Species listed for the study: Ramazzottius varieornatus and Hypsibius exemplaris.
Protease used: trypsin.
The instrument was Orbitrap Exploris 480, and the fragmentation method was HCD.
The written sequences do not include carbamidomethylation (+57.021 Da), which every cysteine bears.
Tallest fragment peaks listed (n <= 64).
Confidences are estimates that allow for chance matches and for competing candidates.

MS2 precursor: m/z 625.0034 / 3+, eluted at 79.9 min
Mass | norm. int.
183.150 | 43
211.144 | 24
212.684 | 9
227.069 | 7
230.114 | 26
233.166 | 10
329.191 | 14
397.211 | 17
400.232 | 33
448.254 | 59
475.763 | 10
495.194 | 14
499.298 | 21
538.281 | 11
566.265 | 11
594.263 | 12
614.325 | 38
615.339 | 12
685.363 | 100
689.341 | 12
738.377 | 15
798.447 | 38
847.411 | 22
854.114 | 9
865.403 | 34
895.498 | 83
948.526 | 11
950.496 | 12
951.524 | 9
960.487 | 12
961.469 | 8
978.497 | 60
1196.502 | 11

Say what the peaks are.
y3 +GPR 329.191
y4 +A 400.232
y5 +V 499.298
y6 +D 614.325
y7 +A 685.363
y8 +L 798.447
y9 +P 895.498
y9++ 448.254
b5 495.194
b6 +V 594.263
b10 978.497
b11++ +P 538.281
b7-H2O 689.341
b9-H2O 847.411
b10-H2O 960.487
b10-NH3 961.469
a6 566.265
int LP-CO 183.150
int LP 211.144
int PLAD 397.211

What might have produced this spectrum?
ENGGHVLTGLPLADVAGPR
Est. probability: 0.99

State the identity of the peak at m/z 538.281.
Assignment for m/z 538.281: b11++, i.e. the first 11 residues (ENGGHVLTGLP), charge 2+.

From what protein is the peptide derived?
Dystroglycan 1 (RvY_05496-1, A0A1D1V485, Ramazzottius varieornatus), residues 448 to 466.

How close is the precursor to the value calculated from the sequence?
The calculated value is m/z 625.0024, and the resulting error is +1.6 ppm.

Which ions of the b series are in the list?
b5, b6, b10 and b11.